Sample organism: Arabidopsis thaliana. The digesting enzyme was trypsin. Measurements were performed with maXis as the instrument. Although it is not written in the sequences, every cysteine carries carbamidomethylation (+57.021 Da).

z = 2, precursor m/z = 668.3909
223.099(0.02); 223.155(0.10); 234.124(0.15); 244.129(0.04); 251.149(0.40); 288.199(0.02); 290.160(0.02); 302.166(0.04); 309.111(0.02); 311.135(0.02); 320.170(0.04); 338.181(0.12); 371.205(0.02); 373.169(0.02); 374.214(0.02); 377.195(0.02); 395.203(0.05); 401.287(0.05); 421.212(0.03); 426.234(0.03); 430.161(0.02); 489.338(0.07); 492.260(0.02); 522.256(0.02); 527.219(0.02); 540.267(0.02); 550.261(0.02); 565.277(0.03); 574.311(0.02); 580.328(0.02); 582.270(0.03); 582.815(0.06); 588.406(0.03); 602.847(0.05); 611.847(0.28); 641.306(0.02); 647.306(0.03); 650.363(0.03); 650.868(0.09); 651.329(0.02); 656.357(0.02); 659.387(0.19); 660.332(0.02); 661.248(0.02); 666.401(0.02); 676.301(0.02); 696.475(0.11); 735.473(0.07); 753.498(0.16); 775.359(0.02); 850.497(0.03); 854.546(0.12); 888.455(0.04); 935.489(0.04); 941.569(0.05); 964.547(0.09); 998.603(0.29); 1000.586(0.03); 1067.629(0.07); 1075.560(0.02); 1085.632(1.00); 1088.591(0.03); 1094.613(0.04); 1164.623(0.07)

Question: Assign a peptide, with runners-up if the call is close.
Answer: LHSGSTGPVVIIR (99%)

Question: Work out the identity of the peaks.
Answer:
223.155: a2
251.149: b2
288.199: y2
320.170: b3-H2O
338.181: b3
377.195: b4-H2O
395.203: b4
401.287: y3
565.277: b6-H2O
602.847: y12-H2O++
611.847: y12++
659.387: precursor-H2O++
696.475: y6
753.498: y7
854.546: y8
935.489: b10
941.569: y9
998.603: y10
1067.629: y11-H2O
1085.632: y11
Likely also present: TAAENDFVTLKK, 2+, precursor 668.86. Ions: b3 244.129, b4 373.169, y4 489.338, y5 588.406, y6 735.473, y7 850.497, y8 964.547, y10 1164.623